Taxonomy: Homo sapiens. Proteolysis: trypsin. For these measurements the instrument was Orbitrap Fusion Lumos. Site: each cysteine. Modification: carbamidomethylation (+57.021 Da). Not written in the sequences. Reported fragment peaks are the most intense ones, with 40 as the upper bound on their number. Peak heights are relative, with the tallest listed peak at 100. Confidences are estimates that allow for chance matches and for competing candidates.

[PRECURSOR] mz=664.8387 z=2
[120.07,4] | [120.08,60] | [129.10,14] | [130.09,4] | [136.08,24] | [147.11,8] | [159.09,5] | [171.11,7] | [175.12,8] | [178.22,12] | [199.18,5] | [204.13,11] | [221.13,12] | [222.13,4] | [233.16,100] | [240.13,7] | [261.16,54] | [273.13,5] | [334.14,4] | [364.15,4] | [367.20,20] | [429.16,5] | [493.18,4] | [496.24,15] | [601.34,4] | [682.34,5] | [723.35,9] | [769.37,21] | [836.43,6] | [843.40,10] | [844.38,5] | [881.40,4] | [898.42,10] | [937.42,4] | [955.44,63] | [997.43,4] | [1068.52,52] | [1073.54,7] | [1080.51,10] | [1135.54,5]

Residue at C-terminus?
K = lysine.

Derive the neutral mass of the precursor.
It is 1327.663 Da, since (m/z − 1.00728) × 2 gives that value.

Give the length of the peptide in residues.
A total of 12 residues.

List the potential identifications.
1. FLLGESSVEYGK 99%

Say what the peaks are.
120.08 -> imm(F), 129.10 -> y1-H2O, 130.09 -> y1-NH3, 136.08 -> imm(Y), 147.11 -> y1, 171.11 -> internal-LG, 204.13 -> y2, 233.16 -> a2, 261.16 -> b2, 367.20 -> y3, 496.24 -> y4, 682.34 -> y6, 769.37 -> y7, 898.42 -> y8, 937.42 -> y9-H2O, 955.44 -> y9, 1068.52 -> y10

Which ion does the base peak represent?
Peak m/z 233.16 -> a2: the first 2 residues (FL), charge 1+, minus CO.

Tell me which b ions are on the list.
b2.